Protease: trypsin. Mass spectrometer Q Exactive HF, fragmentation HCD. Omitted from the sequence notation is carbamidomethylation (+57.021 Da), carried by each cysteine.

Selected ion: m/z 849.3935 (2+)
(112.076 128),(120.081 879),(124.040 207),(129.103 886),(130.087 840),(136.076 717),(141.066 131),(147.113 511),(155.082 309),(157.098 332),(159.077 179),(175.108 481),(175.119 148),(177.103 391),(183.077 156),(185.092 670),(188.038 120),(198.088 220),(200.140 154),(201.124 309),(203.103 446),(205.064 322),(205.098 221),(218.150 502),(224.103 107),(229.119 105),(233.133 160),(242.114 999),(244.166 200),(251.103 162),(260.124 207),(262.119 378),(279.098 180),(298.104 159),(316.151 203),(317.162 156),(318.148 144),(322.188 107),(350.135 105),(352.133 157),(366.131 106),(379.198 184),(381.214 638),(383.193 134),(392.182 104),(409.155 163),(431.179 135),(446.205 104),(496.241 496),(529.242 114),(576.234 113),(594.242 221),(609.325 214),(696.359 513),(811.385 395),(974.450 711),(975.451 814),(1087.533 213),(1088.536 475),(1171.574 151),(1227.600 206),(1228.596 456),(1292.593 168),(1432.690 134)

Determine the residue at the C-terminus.
K, that is, lysine.

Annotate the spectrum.
147.113  y1
218.150  y2
381.214  y3
496.241  y4
609.325  y5
696.359  y6
811.385  y7
974.450  y8
1087.533  y9
203.103  b2
260.124  b3
129.103  y1-H2O
130.087  y1-NH3
200.140  y2-H2O
201.124  y2-NH3
1227.600  y11-CH4SO
185.092  b2-H2O
242.114  b3-H2O
446.205  b5-H2O
175.108  a2
141.066  TG-H2O internal
159.077  TG internal
177.103  GF-CO internal
205.064  GM[Oxidation] internal
205.098  GF internal
229.119  LD internal
251.103  YD-CO internal
262.119  GFG internal
279.098  YD internal
316.151  DSL internal
318.148  GM[Oxidation]I internal
350.135  DYA internal
352.133  FGM[Oxidation] internal
366.131  YDS internal
392.182  IYD internal
409.155  GFGM[Oxidation] internal
431.179  DSLD internal
120.081  immonium F
136.076  immonium Y
975.451  y8 13C

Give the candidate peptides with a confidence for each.
1) TTGFGM[Oxidation]IYDSLDYAK [very strong, 99%]

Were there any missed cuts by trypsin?
There are none.